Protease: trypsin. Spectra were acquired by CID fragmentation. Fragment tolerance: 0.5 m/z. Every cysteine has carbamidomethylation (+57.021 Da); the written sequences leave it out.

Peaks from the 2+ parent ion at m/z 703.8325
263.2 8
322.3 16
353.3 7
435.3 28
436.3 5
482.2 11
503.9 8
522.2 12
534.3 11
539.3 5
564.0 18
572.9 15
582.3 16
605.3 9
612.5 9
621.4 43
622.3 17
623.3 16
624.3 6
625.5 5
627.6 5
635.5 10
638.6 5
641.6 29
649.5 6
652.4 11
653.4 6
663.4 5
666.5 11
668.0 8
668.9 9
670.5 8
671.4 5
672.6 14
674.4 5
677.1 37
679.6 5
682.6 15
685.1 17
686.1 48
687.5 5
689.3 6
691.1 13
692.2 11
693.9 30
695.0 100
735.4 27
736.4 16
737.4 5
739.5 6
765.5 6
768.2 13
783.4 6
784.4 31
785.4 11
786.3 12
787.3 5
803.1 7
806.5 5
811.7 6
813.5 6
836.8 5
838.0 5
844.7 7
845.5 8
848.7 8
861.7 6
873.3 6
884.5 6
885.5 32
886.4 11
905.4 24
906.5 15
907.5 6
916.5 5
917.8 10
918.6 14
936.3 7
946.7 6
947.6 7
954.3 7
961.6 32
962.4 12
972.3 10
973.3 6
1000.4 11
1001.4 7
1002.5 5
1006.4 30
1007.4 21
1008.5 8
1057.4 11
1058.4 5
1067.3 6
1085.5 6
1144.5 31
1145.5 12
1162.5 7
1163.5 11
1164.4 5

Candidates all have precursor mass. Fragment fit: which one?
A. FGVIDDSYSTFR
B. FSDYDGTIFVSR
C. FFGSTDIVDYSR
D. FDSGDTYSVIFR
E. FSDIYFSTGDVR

Best fit: D
Match counts for b and y ions: 2 for A, 5 for B, 2 for C, 17 for D and 2 for E.

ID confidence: very high, 99%
Ions assigned: 322.3 y2, 435.3 y3, 534.3 y4, 621.4 y5, 784.4 y6, 885.5 y7, 1000.4 y8, 1057.4 y9, 1144.5 y10, 572.9 y10++, 263.2 b2, 522.2 b5, 786.3 b7, 873.3 b8, 972.3 b9, 1085.5 b10, 605.3 b6-H2O, 954.3 b9-H2O, 695.0 parent-H2O++, 436.3 y3 isotope, 622.3 y5 isotope, 785.4 y6 isotope, 787.3 b7 isotope, 886.4 y7 isotope, 973.3 b9 isotope, 1001.4 y8 isotope, 1058.4 y9 isotope, 1145.5 y10 isotope